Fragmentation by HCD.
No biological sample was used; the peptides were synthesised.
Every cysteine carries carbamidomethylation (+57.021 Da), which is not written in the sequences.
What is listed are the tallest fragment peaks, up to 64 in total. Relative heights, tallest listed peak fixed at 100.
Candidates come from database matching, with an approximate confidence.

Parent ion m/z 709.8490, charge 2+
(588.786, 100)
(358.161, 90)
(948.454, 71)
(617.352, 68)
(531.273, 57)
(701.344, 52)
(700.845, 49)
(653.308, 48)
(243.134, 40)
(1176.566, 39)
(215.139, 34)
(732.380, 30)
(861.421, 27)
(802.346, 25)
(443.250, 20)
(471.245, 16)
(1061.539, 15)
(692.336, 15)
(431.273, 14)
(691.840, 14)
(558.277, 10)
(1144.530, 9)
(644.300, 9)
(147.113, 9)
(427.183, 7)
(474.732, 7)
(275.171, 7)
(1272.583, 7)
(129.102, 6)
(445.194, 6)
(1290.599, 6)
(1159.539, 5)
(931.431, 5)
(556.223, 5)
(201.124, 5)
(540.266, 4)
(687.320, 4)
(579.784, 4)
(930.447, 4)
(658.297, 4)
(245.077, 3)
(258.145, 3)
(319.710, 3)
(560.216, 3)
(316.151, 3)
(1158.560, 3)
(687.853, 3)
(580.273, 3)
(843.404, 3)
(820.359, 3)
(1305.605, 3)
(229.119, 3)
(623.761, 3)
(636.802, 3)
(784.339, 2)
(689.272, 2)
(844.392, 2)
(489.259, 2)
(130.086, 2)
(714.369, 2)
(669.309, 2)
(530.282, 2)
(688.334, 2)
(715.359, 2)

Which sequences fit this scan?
{"LEDLSEDWRQK": "very high"}

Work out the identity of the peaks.
y9 2+ 588.79, b3 358.16, y7 948.45, y4 617.35, y8 2+ 531.27, precursor-H2O 2+ 13C 701.34, precursor-H2O 2+ 700.85, y10 2+ 653.31, b2 243.13, y9 1176.57, a2 215.14, y5 732.38, y6 861.42, b7 802.35, a4 443.25, b4 471.25, y8 1061.54, y3 431.27, b5 558.28, b9 1144.53, y10-H2O 2+ 644.30, y1 147.11, y7 2+ 474.73, y2 275.17, b10 1272.58, y1-H2O 129.10, internal-EDLS 445.19, y9-NH3 1159.54, y7-NH3 931.43, internal-LS 201.12, b5-H2O 540.27, b6 687.32, y9-H2O 2+ 579.78, y7-H2O 930.45, internal-ED 245.08, y2-NH3 258.15, internal-DLS 316.15, y9-H2O 1158.56, y9-NH3 2+ 580.27, y6-H2O 843.40, y10 1305.61, internal-DL 229.12, b10 2+ 636.80, b7-H2O 784.34, y6-NH3 844.39, y1-NH3 130.09, y5-H2O 714.37, b6-H2O 669.31, a5 530.28, y5-NH3 715.36

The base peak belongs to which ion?
The peak at m/z 588.786 belongs to y9 2+, i.e. the last 9 residues (DLSEDWRQK), charge 2+.

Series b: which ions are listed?
b2, b3, b4, b5, b6, b7, b9 and b10.